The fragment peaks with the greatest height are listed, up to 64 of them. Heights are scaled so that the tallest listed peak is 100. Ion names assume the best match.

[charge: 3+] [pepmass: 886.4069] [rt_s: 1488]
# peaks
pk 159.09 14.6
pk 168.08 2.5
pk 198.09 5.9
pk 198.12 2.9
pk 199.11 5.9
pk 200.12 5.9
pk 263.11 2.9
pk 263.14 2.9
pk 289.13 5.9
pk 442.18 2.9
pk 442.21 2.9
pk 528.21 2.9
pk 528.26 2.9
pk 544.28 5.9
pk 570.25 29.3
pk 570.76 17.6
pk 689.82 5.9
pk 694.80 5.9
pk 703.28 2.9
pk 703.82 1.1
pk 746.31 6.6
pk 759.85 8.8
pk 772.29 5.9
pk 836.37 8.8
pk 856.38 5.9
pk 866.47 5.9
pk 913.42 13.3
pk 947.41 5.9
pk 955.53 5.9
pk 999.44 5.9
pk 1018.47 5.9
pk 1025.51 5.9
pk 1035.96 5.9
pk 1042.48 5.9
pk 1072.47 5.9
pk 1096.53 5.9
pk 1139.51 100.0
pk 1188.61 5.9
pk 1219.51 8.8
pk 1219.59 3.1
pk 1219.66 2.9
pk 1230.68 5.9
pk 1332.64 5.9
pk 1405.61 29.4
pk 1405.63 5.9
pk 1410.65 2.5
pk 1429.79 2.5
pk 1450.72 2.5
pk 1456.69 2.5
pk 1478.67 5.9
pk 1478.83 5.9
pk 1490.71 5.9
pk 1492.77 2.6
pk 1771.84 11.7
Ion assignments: immonium W = 159.09, y10²⁺ = 570.25, b13-NH3²⁺ = 694.80, b14²⁺ = 759.85, y8 = 913.42, b8 = 1018.47, y10 = 1139.51, b13 = 1405.61, y14-NH3 = 1478.67
Suggested sequence: WFDDVRQASGDGAIPEAC[+57.0215]TFSTAR (tentative)
Precursor neutral mass: 2656.199 Da

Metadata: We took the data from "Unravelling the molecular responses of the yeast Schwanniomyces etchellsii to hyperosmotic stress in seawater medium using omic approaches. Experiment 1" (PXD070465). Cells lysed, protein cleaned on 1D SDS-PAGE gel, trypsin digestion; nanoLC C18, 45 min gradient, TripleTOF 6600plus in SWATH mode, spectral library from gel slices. Conditions of this sample: organism: Schwanniomyces etchellsii; strain: CECT 11406; material: yeast cells. Digest: trypsin. Measurements were performed with TripleTOF 6600+ as the instrument.